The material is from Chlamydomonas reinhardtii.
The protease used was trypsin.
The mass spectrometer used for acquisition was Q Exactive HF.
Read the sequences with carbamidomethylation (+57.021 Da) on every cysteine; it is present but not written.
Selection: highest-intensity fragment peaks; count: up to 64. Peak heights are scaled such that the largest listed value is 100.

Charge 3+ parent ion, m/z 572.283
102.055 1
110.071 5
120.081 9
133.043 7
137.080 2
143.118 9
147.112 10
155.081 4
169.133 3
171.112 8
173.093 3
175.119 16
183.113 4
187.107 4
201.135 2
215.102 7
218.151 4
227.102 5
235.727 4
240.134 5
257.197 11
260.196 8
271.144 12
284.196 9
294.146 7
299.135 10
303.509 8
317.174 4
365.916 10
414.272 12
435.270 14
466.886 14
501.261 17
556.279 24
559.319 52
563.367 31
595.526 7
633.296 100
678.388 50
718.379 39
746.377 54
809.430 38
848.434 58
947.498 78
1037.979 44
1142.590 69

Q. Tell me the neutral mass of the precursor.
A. Applying (m/z − 1.00728) × 3 yields 1713.827 Da.

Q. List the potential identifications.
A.
- ARFEELCMDLFRK (0.99)

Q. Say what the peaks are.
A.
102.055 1 E immonium
110.071 5 n/a
120.081 9 F immonium
133.043 7 C(cam) immonium
137.080 2 n/a
143.118 9 n/a
147.112 10 y1
155.081 4 n/a
169.133 3 n/a
171.112 8 n/a
173.093 3 n/a
175.119 16 n/a
183.113 4 n/a
187.107 4 n/a
201.135 2 n/a
215.102 7 n/a
218.151 4 n/a
227.102 5 n/a
235.727 4 n/a
240.134 5 n/a
257.197 11 n/a
260.196 8 n/a
271.144 12 n/a
284.196 9 n/a
294.146 7 n/a
299.135 10 n/a
303.509 8 n/a
317.174 4 n/a
365.916 10 n/a
414.272 12 n/a
435.270 14 n/a
466.886 14 n/a
501.261 17 n/a
556.279 24 n/a
559.319 52 n/a
563.367 31 y4
595.526 7 n/a
633.296 100 b5
678.388 50 y5
718.379 39 n/a
746.377 54 b6
809.430 38 y6
848.434 58 n/a
947.498 78 n/a
1037.979 44 n/a
1142.590 69 n/a

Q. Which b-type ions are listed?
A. b5 and b6.